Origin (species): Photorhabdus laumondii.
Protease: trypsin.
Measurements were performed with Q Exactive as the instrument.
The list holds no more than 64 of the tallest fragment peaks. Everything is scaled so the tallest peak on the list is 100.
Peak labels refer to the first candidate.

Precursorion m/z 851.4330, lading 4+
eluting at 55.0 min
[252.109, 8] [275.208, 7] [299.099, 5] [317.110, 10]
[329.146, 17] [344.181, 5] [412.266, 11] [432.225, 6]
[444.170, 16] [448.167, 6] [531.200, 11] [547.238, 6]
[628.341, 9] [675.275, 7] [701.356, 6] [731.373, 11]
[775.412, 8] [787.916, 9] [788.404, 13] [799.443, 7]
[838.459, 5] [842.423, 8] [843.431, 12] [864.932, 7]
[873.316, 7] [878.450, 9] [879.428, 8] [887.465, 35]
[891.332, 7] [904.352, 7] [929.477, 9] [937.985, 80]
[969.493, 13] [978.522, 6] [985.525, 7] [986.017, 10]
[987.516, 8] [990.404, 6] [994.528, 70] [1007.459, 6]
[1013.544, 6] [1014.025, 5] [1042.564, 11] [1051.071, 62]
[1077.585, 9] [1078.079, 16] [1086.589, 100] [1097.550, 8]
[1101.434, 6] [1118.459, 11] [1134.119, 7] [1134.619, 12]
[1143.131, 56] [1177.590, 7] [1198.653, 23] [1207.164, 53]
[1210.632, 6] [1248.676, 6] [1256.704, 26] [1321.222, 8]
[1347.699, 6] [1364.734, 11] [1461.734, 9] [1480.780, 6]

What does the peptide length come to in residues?
Its length is 31 residues.

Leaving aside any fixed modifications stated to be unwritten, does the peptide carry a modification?
No, nothing to report.

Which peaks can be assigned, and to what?
275.208 [y2] | 412.266 [y3] | 628.341 [y5] | 775.412 [y6] | 969.493 [y8] | 1097.550 [y9] | 1210.632 [y10] | 1347.699 [y11] | 1461.734 [y12] | 731.373 [y12 2+] | 787.916 [y13 2+] | 887.465 [y15 2+] | 937.985 [y16 2+] | 994.528 [y17 2+] | 1051.071 [y18 2+] | 1086.589 [y19 2+] | 1143.131 [y20 2+] | 1207.164 [y21 2+] | 1256.704 [y22 2+] | 1321.222 [y23 2+] | 1364.734 [y24 2+] | 329.146 [b3] | 444.170 [b4] | 531.200 [b5] | 891.332 [b9] | 990.404 [b10] | 1118.459 [b11] | 843.431 [y14-NH3 2+] | 878.450 [y15-H2O 2+] | 929.477 [y16-NH3 2+] | 985.525 [y17-H2O 2+] | 986.017 [y17-NH3 2+] | 1042.564 [y18-NH3 2+] | 1077.585 [y19-H2O 2+] | 1078.079 [y19-NH3 2+] | 1134.119 [y20-H2O 2+] | 1134.619 [y20-NH3 2+] | 1198.653 [y21-NH3 2+] | 873.316 [b9-H2O] | 1101.434 [b11-NH3] | 252.109 [int(NH)] | 299.099 [int(NDS-H2O)] | 317.110 [int(NDS)] | 788.404 [y13 2+ isotope]

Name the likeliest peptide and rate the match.
DVNDSGSSEVQIALLTAQINHLQGHFSEHKK, 99%

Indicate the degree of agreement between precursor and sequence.
The theoretical value, m/z 851.4314, yields a relative error of +1.9 ppm.

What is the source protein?
Small ribosomal subunit protein uS15 (rpsO, Q7MYY9), residues 18 to 48.

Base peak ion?
m/z 1086.589 is due to y19 2+, that is, the last 19 residues (ALLTAQINHLQGHFSEHKK), charge 2+.

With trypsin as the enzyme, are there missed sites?
Missed cleavages: 1; C-terminal to K30.